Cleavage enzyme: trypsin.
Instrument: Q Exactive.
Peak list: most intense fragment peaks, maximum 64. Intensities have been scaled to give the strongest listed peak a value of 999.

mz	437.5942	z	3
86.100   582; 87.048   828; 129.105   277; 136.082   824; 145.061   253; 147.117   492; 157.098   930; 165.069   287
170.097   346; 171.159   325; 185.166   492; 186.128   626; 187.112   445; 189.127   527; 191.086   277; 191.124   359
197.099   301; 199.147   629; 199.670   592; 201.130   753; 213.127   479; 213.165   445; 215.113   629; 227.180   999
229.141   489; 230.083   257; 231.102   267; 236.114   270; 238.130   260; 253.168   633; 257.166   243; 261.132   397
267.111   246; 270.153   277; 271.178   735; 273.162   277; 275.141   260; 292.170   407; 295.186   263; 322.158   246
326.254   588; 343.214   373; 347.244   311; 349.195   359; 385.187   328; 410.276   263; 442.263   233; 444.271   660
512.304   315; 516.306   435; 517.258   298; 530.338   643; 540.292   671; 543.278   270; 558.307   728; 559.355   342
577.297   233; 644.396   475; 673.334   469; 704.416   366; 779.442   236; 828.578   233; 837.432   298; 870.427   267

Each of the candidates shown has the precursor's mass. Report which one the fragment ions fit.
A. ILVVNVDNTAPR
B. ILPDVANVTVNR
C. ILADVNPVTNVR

Option A. The matched b and y ions number 6 for A, 1 for B and 3 for C.

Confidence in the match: near certain
What each peak is: 227.180 [b2+], 558.307 [y5+], 540.292 [y5-H2O+], 444.271 [y4+], 326.254 [b3+], 86.100 [imm(L/I)], 673.334 [y6+], 343.214 [y3+]